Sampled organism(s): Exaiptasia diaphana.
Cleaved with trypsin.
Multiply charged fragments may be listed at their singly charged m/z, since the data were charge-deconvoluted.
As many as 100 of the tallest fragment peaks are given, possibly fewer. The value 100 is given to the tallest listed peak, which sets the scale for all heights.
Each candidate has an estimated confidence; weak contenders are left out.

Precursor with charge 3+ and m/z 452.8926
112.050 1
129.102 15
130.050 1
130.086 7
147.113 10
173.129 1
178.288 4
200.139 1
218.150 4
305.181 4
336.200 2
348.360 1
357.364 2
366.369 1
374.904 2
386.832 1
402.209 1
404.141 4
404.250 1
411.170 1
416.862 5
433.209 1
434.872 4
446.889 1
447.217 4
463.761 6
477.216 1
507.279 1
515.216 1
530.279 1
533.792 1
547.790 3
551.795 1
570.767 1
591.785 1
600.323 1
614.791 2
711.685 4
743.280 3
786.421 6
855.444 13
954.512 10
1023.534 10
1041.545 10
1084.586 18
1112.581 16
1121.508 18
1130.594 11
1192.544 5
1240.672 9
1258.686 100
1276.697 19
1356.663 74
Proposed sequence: RASSLRDS(ph)VSAK
Match probability: 99%
Modified residues: phosphorylation on S8
Molecular formula: C51H94N19O22P
Mass error: +0.1 ppm
Share of listed intensity explained: 48%
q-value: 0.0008
Organism: Exaiptasia diaphana
Precursor neutral mass: 1355.656 Da
Identified fragments: y(1)-18 129.102 | y(1)-17 130.086 | y(1) 147.113 | y(2)-18 200.139 | y(2) 218.150 | y(3) 305.181 | b(6)^2 336.200 | b(4) 402.209 | y(4) 404.250 | p-18^3 446.889 | p-17^3 447.217 | b(8)^2 477.216 | y(11)-98^2 551.795 | b(7) 786.421 | b(8)-98 855.444 | b(9)-98 954.512 | b(10)-98 1041.545 | b(11)-98 1112.581 | b(10)-18 1121.508 | b(11)-18 1192.544 | p 1356.663